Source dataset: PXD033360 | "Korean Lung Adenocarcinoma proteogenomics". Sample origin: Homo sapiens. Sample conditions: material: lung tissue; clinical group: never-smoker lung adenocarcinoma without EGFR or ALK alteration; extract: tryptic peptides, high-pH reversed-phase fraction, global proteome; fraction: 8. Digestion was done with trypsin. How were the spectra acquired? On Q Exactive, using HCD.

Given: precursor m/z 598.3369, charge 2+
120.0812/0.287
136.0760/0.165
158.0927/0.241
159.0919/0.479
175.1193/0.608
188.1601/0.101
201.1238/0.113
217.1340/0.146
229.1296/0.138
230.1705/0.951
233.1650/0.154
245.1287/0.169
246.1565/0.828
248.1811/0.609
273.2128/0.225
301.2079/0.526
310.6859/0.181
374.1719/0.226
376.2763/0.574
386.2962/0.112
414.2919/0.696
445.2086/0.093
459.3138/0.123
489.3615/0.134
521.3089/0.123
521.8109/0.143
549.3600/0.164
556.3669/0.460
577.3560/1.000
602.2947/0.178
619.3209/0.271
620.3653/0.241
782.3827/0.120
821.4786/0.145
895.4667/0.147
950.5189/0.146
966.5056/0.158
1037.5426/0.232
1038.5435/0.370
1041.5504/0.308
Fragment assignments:
175.1193,y1
246.1565,y2
619.3209,y5
782.3827,y6
895.4667,y7
301.2079,b1
414.2919,b2
577.3560,b3
821.4786,b5
950.5189,b6
158.0927,y1-NH3
229.1296,y2-NH3
602.2947,y5-NH3
273.2128,a1
386.2962,a2
549.3600,a3
217.1340,int PF-CO
245.1287,int PF
374.1719,int PFE
445.2086,int PFEA
120.0812,Imm-F
136.0760,Imm-Y
230.1705,intact tag
Match: (tmt)-ALYPFEAR
Match confidence: 99%
Calculated mass: 1194.6600 Da
Mass error: -0.6 ppm
Explained intensity: 63%
Bonds covered: 6 of 7
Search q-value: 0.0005
Protein match: Intersectin-2 (ITSN2, Q9NZM3)
Position in protein: 764-771
Species: Homo sapiens
Measured neutral mass: 1194.659 Da
Order not shown by the fragments: P4-F5